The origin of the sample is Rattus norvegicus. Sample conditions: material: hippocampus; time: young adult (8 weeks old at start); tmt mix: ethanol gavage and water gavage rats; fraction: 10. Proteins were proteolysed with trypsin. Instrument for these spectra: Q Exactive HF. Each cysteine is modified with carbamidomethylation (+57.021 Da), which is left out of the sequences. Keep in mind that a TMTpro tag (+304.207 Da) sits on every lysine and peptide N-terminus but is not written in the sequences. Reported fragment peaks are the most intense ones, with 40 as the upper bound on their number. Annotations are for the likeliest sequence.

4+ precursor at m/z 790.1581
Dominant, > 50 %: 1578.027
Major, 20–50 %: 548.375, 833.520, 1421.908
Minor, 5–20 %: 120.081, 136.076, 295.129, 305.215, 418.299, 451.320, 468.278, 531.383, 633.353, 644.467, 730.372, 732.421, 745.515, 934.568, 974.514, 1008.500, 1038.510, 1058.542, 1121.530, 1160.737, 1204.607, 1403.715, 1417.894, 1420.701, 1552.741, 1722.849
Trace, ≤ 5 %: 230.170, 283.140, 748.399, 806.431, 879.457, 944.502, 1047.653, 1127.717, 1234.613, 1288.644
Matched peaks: 295.129: y2 +FE, 633.353: b4, 732.421: b5 +V, 879.457: b6 +M[+15.9949], 1008.500: b7 +E, 1403.715: b11, 1204.607: y18-H2O^2, 944.502: b7-CH4SO, 120.081: F immonium, 305.215: whole tag
Candidate peptides:
1. AAGEVM[+15.9949]EPANLLAEEKDEDLLFE | 90%
Modified residues: oxidation on M6 | Molecular formula: C126[13C]14H223N27[15N]4O48S | Backbone bonds with an ion: 6 of 22 | Protein match: V-type proton ATPase subunit D (Atp6v1d, A0A8I6A161) | Position in protein: 225-247 | Taxon: Rattus norvegicus | Residues the ladder does not order: A1-E4, P8-L11, L12-L21, F22-E23